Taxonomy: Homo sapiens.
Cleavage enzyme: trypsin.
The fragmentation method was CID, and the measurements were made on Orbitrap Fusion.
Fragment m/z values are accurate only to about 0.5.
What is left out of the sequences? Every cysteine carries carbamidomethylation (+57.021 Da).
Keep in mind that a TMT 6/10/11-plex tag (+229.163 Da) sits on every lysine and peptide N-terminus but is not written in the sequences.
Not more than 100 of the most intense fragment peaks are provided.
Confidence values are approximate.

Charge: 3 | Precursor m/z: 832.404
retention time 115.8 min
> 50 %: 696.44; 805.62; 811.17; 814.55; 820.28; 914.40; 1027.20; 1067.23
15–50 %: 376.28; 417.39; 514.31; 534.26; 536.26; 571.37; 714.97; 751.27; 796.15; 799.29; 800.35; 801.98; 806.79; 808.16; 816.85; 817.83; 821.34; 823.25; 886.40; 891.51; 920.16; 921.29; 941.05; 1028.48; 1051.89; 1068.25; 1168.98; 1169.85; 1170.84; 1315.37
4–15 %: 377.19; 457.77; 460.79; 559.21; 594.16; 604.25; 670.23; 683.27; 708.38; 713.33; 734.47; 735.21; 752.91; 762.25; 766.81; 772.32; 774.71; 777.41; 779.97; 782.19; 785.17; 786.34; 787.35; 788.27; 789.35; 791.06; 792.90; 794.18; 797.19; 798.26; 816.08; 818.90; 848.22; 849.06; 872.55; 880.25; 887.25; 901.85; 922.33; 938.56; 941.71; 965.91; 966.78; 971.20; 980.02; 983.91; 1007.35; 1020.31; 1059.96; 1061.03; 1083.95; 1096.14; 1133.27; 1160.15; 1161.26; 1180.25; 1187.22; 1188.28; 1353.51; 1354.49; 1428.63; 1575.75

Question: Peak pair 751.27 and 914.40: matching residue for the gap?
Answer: They sit 163.13 apart, and that matches tyrosine (Y) (residue mass 163.06).

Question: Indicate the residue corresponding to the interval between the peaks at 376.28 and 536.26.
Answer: The spacing comes out at 159.98. That corresponds to cysteine (C) with carbamidomethylation, residue mass 160.03.

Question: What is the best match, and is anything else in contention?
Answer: YTQEYICQIFSHCCK
How sure: very strong

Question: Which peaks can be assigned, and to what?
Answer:
y1	376.28
y1 13C	377.19
b5 2+	457.77
y5 2+	460.79
y6 2+	534.26
y2	536.26
b7 2+ or a3	594.16
b3-H2O	604.25
y3	696.44
b9 2+	714.97
y9 2+	735.21
b4	751.27
b10 2+	788.27
b12-H2O 2+	891.51
b5	914.40
y5	920.16
y5 13C	921.29
b6	1027.20
y6	1067.23
y6 13C	1068.25
b8	1315.37
b9	1428.63
b10	1575.75

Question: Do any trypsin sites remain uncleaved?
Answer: No missed sites.